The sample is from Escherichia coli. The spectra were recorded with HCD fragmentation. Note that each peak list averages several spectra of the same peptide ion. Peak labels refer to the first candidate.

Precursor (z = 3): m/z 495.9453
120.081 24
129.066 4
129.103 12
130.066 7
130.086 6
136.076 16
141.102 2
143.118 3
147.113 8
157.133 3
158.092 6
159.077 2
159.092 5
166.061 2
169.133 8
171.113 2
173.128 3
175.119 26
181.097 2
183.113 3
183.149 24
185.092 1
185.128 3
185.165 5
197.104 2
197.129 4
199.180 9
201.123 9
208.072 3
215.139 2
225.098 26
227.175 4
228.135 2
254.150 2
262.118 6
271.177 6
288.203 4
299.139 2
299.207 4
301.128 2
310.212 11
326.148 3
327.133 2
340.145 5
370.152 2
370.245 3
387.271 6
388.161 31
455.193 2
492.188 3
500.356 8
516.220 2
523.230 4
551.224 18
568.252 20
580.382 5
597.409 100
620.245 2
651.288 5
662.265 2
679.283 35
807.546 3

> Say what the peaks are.
y1 (175.119) | y2 (288.203) | y3 (387.271) | y4 (500.356) | y5 (597.409) | y5++ (299.207) | y7 (807.546) | b2 (225.098) | b3 (388.161) | b4 (551.224) | b5 (679.283) | b5++ (340.145) | y1-NH3 (158.092) | y2-NH3 (271.177) | y3-NH3 (370.245) | y5-NH3 (580.382) | b3-H2O (370.152) | a2 (197.104) | a4 (523.230) | a5 (651.288) | internal YY-CO (299.139) | internal HY (301.128) | internal PLV (310.212) | internal YY (327.133) | internal YYQ (455.193) | imm(Y) (136.076)

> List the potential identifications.
SHYYQPLPLVLR
Conf.: 0.99
Lower-ranked matches: n/a

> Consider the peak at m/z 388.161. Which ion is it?
m/z 388.161 corresponds to b3, i.e. the first 3 residues (SHY), charge 1+.